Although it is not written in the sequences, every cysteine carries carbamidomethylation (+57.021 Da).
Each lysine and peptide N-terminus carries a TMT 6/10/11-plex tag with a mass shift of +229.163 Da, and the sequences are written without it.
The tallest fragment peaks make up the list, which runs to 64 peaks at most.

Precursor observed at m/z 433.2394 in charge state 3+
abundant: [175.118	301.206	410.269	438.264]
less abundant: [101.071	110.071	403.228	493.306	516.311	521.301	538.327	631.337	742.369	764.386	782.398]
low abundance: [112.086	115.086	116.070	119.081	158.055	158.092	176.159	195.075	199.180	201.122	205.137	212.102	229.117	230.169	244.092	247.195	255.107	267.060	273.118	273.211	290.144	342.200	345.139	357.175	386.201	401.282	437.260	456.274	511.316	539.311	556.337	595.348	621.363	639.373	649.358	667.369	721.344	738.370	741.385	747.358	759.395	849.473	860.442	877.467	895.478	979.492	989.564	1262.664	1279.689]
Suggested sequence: AHTQDLLDR (prob. 0.99)
Formula: C52[13C]4H93N16[15N]O18 | Bond coverage: 8 of 8 | Protein: Calponin-homology (CH) domain-containing protein (NEMVEDRAFT_v1g211305, A7SF38) | Neutral mass: 1296.696 Da
Ions assigned: 410.269 (a2+) | 438.264 (b2+) | 175.118 (y1+) | 301.206 (b1+) | 516.311 (y4+) | 110.071 (H immonium) | 631.337 (y5+) | 521.301 (b3-H2O+) | 782.398 (b5+) | 403.228 (y3+) | 764.386 (b5-H2O+) | 101.071 (Q immonium) | 742.369 (y6-NH3+) | 273.211 (a1+) | 230.169 (intact tag) | 290.144 (y2+) | 273.118 (y2-NH3+) | 759.395 (y6+) | 511.316 (a3+) | 649.358 (b4-H2O+) | 229.117 (int(DL)) | 158.092 (y1-NH3+) | 741.385 (y6-H2O+) | 539.311 (b3+) | 201.122 (int(DL-CO)) | 667.369 (b4+) | 112.086 (R-NH3 immonium) | 386.201 (y3-NH3+) | 244.092 (int(QD)) | 345.139 (int(TQD)) | 860.442 (y7+) | 639.373 (a4+) | 357.175 (int(QDL)) | 895.478 (b6+) | 342.200 (int(DLL)) | 877.467 (b6-H2O+) | 979.492 (y8-H2O+)

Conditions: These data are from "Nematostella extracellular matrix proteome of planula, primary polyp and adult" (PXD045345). The sample was taken from Nematostella vectensis. Sample details: material: decellularized mesoglea (extracellular matrix). For digestion, trypsin was used. Acquisition instrument: Q Exactive.